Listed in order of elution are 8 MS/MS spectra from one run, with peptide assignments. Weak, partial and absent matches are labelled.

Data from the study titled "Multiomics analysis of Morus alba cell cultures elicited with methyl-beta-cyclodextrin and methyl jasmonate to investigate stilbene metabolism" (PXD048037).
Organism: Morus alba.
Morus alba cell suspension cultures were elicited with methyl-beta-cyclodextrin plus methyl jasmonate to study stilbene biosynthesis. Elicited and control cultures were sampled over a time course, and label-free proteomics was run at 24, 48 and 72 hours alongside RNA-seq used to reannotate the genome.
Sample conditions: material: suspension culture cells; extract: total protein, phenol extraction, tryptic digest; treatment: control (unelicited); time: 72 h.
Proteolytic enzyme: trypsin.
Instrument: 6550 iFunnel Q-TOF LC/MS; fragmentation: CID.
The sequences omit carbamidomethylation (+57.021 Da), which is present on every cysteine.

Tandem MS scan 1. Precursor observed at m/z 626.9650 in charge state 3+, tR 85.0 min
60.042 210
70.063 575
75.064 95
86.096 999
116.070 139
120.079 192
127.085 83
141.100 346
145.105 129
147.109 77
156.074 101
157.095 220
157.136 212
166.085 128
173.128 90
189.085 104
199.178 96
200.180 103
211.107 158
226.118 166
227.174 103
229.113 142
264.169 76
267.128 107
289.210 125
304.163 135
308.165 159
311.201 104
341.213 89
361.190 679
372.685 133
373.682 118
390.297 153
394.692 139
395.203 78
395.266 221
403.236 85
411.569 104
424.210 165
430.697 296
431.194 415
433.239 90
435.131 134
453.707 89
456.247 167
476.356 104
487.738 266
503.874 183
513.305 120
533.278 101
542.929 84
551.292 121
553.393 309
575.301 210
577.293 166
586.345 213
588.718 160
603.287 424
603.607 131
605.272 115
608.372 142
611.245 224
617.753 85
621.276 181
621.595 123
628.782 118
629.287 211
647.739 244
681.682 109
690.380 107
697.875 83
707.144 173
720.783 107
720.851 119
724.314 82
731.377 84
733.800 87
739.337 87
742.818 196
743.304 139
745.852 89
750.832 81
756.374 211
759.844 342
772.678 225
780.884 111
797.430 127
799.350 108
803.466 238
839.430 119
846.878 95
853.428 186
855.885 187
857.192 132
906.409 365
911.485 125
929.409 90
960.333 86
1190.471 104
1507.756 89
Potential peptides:
1. APILPTNDLPADFDWR plus a potassium ion in place of a proton (+37.956 Da), site not determined (low)
Peak labels: 86.096: imm(L/I), 70.063: imm(P), 603.287: y(15)³⁺, 431.194: PADF internal, 906.409: y(7), 141.100: a(2), 395.266: b(4), 742.818: y(12)²⁺, 120.079: imm(F), 855.885: y(14)²⁺, 605.272: y(4)-H2O, 799.350: y(13)²⁺, 690.380: b(7)-NH3, 846.878: y(14)-H2O²⁺, 453.707: y(7)²⁺, 733.800: y(12)-H2O²⁺, 264.169: b(3)-H2O

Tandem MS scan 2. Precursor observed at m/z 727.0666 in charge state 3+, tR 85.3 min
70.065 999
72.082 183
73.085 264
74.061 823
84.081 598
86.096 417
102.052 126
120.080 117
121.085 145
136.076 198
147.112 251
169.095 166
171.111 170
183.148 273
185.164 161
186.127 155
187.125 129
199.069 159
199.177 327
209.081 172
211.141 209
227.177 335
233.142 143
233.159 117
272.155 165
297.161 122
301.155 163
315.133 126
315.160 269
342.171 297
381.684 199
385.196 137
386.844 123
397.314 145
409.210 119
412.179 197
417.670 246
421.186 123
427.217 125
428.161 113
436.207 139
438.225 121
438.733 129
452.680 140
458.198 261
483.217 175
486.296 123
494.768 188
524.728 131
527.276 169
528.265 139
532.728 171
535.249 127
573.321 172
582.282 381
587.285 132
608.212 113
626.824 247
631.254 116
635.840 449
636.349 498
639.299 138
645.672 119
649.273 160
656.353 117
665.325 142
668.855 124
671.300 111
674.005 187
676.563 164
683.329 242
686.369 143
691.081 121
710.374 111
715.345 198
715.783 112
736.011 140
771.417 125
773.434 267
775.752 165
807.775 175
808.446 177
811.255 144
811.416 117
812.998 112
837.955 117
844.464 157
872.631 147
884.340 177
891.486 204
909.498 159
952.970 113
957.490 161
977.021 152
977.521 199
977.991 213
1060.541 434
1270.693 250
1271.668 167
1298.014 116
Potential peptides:
1. LLPAQDAVTPLSEADAIDLVK (medium)
Peak labels: 70.065: imm(P), 74.061: y(1)²⁺, 84.081: imm(K-NH3), 635.840: y(12)²⁺, 1060.541: y(10), 86.096: imm(L/I), 582.282: PAQDAV internal, 227.177: b(2), 199.177: a(2), 773.434: y(7), 147.112: y(1), 1270.693: y(12), 891.486: b(9)-H2O, 977.521: y(19)²⁺ 13C, 412.179: PAQD internal, 72.082: imm(V), 808.446: b(8), 483.217: PAQDA internal, 909.498: b(9), 844.464: y(8), 977.021: y(19)²⁺, 686.369: y(13)²⁺, 427.217: PLSE internal, 771.417: y(15)²⁺

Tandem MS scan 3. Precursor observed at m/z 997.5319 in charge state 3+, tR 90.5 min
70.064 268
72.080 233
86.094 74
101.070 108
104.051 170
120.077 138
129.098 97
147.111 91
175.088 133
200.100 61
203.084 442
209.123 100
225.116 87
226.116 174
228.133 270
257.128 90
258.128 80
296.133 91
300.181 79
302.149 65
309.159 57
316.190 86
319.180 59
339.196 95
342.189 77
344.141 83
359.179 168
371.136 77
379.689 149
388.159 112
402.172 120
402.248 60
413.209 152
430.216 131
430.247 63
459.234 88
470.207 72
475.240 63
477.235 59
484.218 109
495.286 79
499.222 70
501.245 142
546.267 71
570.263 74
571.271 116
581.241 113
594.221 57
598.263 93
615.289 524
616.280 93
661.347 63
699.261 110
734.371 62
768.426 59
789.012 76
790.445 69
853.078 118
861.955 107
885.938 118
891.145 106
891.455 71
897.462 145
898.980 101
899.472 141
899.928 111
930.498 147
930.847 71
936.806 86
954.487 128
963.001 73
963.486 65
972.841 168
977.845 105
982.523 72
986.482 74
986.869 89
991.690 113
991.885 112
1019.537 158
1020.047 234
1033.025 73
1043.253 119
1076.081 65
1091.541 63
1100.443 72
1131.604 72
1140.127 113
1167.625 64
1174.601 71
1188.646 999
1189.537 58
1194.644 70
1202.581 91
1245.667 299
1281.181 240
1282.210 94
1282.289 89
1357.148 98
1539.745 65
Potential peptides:
1. AMVQANPQILQPMLQE(me)LGKQNPQLMR (very low)
Peak labels: 1188.646: y(20)²⁺, 615.289: b(6), 203.084: b(2), 1245.667: y(21)²⁺, 70.064: imm(P), 1281.181: y(22)²⁺, 1020.047: y(17)²⁺ 13C, 72.080: imm(V), 104.051: imm(M), 1019.537: y(17)²⁺, 413.209: VQAN internal, 501.245: b(5), 175.088: a(2), 430.216: b(4), 954.487: y(16)-NH3²⁺, 1140.127: y(19)²⁺, 484.218: b(5)-NH3, 101.070: imm(Q), 898.980: y(15)²⁺, 598.263: b(6)-NH3, 86.094: imm(L/I), 963.001: y(16)²⁺, 1131.604: y(19)-NH3²⁺, 1194.644: b(11), 1076.081: y(18)²⁺, 302.149: b(3), 1167.625: y(10)-NH3

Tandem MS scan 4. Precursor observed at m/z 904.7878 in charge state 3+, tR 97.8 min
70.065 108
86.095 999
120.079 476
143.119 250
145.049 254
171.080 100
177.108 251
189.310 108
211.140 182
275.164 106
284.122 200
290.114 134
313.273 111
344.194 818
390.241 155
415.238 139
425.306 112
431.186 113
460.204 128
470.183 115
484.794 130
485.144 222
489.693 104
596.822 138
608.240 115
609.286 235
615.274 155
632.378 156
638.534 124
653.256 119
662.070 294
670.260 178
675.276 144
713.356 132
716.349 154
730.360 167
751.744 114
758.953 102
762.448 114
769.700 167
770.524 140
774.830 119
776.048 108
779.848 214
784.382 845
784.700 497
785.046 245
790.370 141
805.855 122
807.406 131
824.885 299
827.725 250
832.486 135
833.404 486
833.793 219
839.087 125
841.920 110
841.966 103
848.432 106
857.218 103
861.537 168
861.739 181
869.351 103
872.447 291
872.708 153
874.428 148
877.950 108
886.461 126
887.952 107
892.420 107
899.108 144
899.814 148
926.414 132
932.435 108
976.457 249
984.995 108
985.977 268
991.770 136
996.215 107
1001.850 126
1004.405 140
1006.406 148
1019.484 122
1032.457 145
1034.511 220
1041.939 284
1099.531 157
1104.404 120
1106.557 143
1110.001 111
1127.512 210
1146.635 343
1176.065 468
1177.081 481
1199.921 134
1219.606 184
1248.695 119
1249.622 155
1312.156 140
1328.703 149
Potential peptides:
1. ITFPGEADEAPDTVTGDIVFVLQQK + a sodium ion in place of a proton (+21.982 Da) (site open) (very low)
Peak labels: 86.095: imm(L/I), 784.382: y(22)³⁺, 344.194: b(3)-H2O, 833.404: y(23)³⁺, 120.079: imm(F), 1176.065: y(22)²⁺, 1146.635: y(10), 1034.511: y(19)²⁺, 284.122: PGE internal, 1249.622: y(23)²⁺, 716.349: b(7), 899.108: parent-NH3³⁺, 762.448: y(6), 70.065: imm(P)

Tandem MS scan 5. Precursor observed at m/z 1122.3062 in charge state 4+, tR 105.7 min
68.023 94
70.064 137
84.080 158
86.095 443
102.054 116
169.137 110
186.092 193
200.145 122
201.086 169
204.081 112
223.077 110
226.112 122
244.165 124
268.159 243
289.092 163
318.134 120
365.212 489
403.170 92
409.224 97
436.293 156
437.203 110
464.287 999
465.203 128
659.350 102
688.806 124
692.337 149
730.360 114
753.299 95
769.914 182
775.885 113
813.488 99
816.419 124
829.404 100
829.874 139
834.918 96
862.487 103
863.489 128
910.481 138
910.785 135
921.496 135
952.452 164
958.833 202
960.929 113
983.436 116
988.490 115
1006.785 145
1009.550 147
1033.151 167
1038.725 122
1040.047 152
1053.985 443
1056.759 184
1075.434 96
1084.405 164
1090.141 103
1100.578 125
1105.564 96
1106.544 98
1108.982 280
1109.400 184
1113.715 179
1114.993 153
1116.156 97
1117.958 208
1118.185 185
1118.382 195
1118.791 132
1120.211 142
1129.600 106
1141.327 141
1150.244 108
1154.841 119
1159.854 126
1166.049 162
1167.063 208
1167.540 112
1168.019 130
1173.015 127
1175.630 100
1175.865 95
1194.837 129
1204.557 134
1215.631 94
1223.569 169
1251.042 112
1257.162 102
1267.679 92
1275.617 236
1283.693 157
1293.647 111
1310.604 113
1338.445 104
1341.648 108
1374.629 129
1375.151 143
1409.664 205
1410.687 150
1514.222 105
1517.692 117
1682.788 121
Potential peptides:
1. VPPAVPGIMFLSGGQSEAEATLNLNAMNQSPNPWHVSFSYAR selected as M+1 (fairly high)
Intensity explained: 26%
Peak labels: 464.287: b(5), 365.212: b(4), 86.095: imm(L/I), 1167.063: y(20)²⁺, 1409.664: y(25)²⁺, 1223.569: y(21)²⁺, 436.293: a(5), 1009.550: b(10), 829.874: y(14)-NH3²⁺, 70.064: imm(P), 863.489: b(9) 13C, 1517.692: y(27)²⁺, 102.054: imm(E), 730.360: y(6), 960.929: y(16)²⁺, 862.487: b(9), 829.404: y(7), 409.224: y(3)

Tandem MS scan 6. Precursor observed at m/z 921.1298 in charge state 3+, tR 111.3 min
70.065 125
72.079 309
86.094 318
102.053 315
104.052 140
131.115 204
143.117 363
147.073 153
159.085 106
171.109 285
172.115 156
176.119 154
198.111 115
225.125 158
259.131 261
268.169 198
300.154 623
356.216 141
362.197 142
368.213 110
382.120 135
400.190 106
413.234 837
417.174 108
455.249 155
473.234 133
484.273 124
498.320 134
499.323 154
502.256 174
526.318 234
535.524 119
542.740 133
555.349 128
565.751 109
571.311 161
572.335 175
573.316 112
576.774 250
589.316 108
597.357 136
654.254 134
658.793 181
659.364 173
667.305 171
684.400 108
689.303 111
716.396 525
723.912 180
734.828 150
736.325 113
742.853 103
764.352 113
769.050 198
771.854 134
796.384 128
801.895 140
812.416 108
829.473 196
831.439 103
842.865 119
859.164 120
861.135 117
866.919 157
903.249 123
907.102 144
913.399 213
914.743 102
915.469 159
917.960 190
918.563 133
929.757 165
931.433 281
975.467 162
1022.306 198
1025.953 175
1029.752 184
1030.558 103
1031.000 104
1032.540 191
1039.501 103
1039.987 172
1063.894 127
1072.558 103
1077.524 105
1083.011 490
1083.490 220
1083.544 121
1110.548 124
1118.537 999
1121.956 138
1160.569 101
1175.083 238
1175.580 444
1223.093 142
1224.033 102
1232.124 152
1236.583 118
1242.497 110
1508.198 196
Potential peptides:
1. GIELIASENFTSFAVMEALGSPLTNK with a sodium ion in place of a proton (+21.982 Da); the site is not settled (low)
Peak labels: 1118.537: y(21)²⁺, 413.234: b(4), 300.154: b(3), 716.396: y(7), 1083.011: y(20)²⁺, 1175.580: b(11), 143.117: a(2), 86.094: imm(L/I), 72.079: imm(V), 171.109: b(2), 1175.083: y(22)²⁺, 526.318: b(5), 829.473: y(8), 917.960: y(17)²⁺, 572.335: y(5), 659.364: y(6), 915.469: parent-NH3³⁺, 362.197: y(3), 1223.093: y(23)-NH3²⁺, 356.216: IEL internal, 104.052: imm(M), 597.357: b(6), 70.065: imm(P), 684.400: b(7), 1031.000: y(19)-NH3²⁺, 1039.501: y(19)²⁺

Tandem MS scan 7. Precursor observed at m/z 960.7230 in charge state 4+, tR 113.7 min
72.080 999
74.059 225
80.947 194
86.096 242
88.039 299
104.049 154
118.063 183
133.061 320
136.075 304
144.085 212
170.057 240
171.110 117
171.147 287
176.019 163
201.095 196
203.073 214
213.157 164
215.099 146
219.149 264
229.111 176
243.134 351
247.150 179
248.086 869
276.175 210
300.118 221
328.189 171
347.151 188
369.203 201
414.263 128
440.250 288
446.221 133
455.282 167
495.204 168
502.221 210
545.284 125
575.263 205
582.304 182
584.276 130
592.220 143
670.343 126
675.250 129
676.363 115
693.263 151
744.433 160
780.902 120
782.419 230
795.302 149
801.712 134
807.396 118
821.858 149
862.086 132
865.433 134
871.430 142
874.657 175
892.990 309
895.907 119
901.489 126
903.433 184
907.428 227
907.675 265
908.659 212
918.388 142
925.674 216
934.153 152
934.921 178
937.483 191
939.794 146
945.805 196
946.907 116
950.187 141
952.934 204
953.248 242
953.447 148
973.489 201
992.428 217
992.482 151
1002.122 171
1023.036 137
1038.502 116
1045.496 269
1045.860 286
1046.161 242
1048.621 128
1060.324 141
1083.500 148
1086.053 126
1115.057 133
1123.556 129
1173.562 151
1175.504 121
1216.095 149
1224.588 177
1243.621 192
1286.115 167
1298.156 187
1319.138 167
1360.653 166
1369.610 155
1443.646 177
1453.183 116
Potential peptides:
1. SDVPQGGLANVAATVMNLHGLEAPSN(deam)YETTLIEVVDN (very low)
2. SDVPQGGLANVAATVMNLHGLEAPSNYETTLIEVVDN selected as M+1 (very low)
3. SDVPQGGLANVAATVMN(deam)LHGLEAPSNYETTLIEVVDN (very low)
Peak labels, taking the likeliest candidate: 72.080: imm(V), 248.086: y(2), 133.061: y(1), 136.075: imm(Y), 88.039: imm(D), 86.096: imm(L/I), 74.059: imm(T), 300.118: PSN(deam) internal, 575.263: y(5), 347.151: y(3), 495.204: YETT internal, 455.282: LIEV internal, 104.049: imm(M), 693.263: PSN(deam)YET internal, 592.220: PSN(deam)YE internal, 446.221: y(4), 1115.057: b(23)-NH3²⁺, 584.276: b(6), 1123.556: b(23)²⁺, 670.343: y(6)-H2O, 807.396: b(9)-H2O, 1038.502: b(11)

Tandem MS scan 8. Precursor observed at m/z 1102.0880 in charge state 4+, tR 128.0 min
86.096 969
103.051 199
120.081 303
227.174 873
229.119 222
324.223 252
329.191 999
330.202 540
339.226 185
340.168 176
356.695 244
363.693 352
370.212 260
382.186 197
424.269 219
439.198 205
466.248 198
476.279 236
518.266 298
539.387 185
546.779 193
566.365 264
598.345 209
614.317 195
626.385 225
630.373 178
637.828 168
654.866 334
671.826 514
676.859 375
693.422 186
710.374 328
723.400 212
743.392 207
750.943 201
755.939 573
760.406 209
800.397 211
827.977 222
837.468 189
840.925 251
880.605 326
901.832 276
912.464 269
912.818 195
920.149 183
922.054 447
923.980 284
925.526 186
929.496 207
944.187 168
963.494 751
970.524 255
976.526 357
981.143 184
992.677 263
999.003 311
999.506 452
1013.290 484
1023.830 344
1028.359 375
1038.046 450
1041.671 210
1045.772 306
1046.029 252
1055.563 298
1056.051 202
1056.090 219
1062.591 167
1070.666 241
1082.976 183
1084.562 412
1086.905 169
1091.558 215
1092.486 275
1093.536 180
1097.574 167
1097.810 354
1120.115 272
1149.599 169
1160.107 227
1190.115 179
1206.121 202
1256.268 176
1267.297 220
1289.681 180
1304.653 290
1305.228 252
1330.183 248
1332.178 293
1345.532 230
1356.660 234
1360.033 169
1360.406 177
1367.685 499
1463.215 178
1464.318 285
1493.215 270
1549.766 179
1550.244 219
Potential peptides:
1. LLEPIKEQFPIISYADFYQLAGVVAVEVTGGPEVPFHPGR + a sodium ion in place of a proton (+21.982 Da) (site open) (low)
Peak labels: 329.191: y(3), 86.096: imm(L/I), 227.174: b(2), 963.494: y(19)²⁺, 1367.685: y(26)²⁺, 999.506: y(20)²⁺ 13C, 1084.562: b(18)²⁺, 1097.810: parent-NH3⁴⁺, 710.374: y(6), 999.003: y(20)²⁺, 120.081: imm(F), 518.266: y(9)²⁺, 1055.563: y(21)²⁺, 1332.178: y(25)²⁺, 566.365: b(5), 476.279: b(8)²⁺, 800.397: y(15)²⁺, 598.345: b(10)²⁺, 929.496: b(16)²⁺, 439.198: FYQ internal, 466.248: y(4), 382.186: PFH internal, 546.779: y(10)²⁺, 1149.599: y(11), 1097.574: parent-H2O⁴⁺